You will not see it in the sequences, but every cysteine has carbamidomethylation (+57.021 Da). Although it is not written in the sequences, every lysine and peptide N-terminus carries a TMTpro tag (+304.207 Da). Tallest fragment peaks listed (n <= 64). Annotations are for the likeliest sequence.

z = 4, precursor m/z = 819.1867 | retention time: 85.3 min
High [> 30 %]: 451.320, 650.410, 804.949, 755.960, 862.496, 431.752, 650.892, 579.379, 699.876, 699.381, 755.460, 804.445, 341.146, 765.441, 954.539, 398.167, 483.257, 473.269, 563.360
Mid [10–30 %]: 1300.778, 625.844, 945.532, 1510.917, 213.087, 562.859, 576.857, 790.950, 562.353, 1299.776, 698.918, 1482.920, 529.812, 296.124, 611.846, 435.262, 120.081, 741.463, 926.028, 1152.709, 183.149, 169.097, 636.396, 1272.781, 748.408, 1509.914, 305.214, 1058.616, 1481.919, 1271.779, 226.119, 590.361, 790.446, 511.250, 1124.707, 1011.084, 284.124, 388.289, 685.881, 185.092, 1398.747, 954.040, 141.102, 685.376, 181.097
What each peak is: imm F (120.08), internal PA-CO (141.10), internal PA (169.10), internal PD-CO (185.09), internal PD (213.09), internal PAG (226.12), internal PDA (284.12), tag ion (305.21), internal PAGD (341.15), internal PAGDG (398.17), y5^2+ (431.75), b5-H3PO4^2+ (435.26), y1 (451.32), y6-H3PO4^2+ (473.27), internal PAGDGL (511.25), y7-H3PO4^2+ (529.81), b8-H3PO4^2+ (576.86), y2 (579.38), b2 (590.36), b8^2+ (625.84), y3 (650.41), b10-H3PO4^2+ (698.92), b9^2+ (699.38), b11-H3PO4^2+ (755.46), b11-H3PO4^2+ 13C (755.96), y4 (765.44), b11^2+ (804.45), b11^2+ 13C (804.95), y5 (862.50), y6-H3PO4 (945.53), b16-H3PO4^2+ (954.04), y7-H3PO4 (1058.62), b8-H3PO4 (1152.71), b9-H3PO4 (1299.78), b9-H3PO4 13C (1300.78), b11-H3PO4 (1509.91), b11-H3PO4 13C (1510.92)
Putative peptide: ERPIS(ph)LGIFPLPAGDGLLT(ph)PDAQK, very high, 99%
Modified residues: phosphorylation on S5 and phosphorylation on T19
Formula: C130[13C]14H237N31[15N]4O46P2
Monoisotopic mass: 3272.7108 Da
Precursor mass error: +2.1 ppm
Backbone bonds with an ion: 9 of 23

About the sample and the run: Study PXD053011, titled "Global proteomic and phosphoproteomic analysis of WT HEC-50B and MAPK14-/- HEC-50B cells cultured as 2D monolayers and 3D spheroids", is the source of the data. This sample is of Homo sapiens origin. Sample conditions: strain: HEC-50B; material: cells; time: 12 days culture; extract: phosphopeptides (Fe-NTA enrichment); mixed conditions: wild type and MAPK14 knockout, 2D monolayer and 3D spheroid; fraction: 4. Digestion enzyme: trypsin. Fragment spectra were generated by HCD and measured on Orbitrap Exploris 480.